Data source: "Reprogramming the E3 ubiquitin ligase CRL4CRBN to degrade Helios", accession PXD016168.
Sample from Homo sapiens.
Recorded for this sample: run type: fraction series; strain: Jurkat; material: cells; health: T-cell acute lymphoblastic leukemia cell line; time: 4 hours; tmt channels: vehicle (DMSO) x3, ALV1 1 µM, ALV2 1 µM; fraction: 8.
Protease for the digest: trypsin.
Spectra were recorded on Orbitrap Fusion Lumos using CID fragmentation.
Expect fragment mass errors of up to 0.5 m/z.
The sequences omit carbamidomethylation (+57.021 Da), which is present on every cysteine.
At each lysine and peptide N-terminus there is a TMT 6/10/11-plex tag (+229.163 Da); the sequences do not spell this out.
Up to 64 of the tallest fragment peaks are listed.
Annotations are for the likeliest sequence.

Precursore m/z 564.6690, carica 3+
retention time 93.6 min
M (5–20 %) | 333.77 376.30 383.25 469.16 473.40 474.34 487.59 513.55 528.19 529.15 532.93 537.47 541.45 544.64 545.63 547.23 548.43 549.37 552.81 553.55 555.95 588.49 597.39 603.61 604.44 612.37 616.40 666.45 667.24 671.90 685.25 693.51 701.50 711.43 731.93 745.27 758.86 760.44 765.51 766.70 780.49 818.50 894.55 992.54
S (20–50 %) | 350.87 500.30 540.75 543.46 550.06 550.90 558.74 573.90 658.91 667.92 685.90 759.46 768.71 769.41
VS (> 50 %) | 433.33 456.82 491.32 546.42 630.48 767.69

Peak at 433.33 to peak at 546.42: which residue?
Peak-to-peak difference 113.09; matches leucine or isoleucine (L/I), residue mass 113.08.

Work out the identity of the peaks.
mz,ion
376.30,y1
433.33,y2
546.42,y3
693.51,y4
780.49,y5
553.55,b3
666.45,b4
333.77,b4^2+
765.51,b5
383.25,b5^2+
456.82,b6^2+
500.30,b7^2+
573.90,b8^2+
630.48,b9^2+
658.91,b10^2+
894.55,b6-H2O
491.32,b7-H2O^2+
558.74,prec-H2O^3+
547.23,y3 13C
766.70,b5 13C

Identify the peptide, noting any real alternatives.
{"SHVLVM(ox)SFIGK": "confident"}

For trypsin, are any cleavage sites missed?
There are none.

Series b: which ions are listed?
b3, b4, b5, b6, b7, b8, b9 and b10.

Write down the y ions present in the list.
y1, y2, y3, y4 and y5.